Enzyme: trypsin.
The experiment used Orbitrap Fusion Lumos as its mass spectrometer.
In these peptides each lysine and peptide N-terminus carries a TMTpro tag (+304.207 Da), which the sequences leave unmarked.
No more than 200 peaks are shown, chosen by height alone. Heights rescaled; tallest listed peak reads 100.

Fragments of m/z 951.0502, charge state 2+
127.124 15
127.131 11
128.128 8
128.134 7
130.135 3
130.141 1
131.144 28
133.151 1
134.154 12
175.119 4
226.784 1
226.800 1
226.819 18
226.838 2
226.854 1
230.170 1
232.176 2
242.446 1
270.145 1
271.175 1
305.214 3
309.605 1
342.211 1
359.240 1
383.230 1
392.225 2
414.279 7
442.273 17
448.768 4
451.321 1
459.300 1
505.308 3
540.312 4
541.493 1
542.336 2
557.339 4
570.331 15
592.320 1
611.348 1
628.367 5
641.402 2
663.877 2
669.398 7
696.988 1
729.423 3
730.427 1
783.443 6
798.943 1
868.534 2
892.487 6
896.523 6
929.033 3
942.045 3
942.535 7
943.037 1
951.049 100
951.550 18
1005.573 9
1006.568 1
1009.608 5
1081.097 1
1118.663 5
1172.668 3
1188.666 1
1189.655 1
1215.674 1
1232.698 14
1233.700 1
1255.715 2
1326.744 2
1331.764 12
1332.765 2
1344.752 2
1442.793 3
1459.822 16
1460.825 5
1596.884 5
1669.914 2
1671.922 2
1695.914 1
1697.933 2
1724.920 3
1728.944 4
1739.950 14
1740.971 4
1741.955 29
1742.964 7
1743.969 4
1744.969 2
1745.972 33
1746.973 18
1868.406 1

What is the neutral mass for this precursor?
The value is 1900.086 Da, the product of (m/z − 1.00728) and 2.

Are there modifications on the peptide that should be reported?
No reportable modification.

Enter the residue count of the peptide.
A total of 14 residues.

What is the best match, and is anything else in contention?
HQVNILYTAPTAIR
Reliability: firm

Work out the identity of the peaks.
tag reporter 127.124; tag reporter 127.131; tag reporter 128.128; tag reporter 128.134; tag reporter 130.135; tag reporter 130.141; tag reporter 131.144; tag reporter 133.151; tag reporter 134.154; y1 175.119; internal TAP 270.145; y2-NH3 271.175; intact tag 305.214; y3-NH3 342.211; y3 359.240; internal PTAI 383.230; a1 414.279; b1 442.273; y5-NH3 540.312; a2 542.336; y5 557.339; b2 570.331; y6-NH3 611.348; a3 641.402; b9-H2O 2+ 663.877; b3 669.398; y7 729.423; y7 isotope 730.427; b4 783.443; b12-NH3 2+ 798.943; a5 868.534; y8 892.487; b5 896.523; prec-H2O 2+ 942.045; prec-NH3 2+ 942.535; prec-NH3 2+ isotope 943.037; prec 2+ 951.049; prec 2+ isotope 951.550; y9 1005.573; y9 isotope 1006.568; b6 1009.608; y10 1118.663; b7 1172.668; y11-NH3 1215.674; y11 1232.698; y11 isotope 1233.700; b8-H2O 1255.715; b9-H2O 1326.744; y12 1331.764; y12 isotope 1332.765; b9 1344.752; y13-NH3 1442.793; y13 1459.822; y13 isotope 1460.825

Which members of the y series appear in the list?
y1, y3, y5, y7, y8, y9, y10, y11, y12 and y13.

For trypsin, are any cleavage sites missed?
The peptide contains none.

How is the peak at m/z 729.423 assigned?
Ion: y7. m/z: 729.423. Corresponds to the last 7 residues (TAPTAIR), charge 1+.

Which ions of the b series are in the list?
b1, b2, b3, b4, b5, b6, b7 and b9.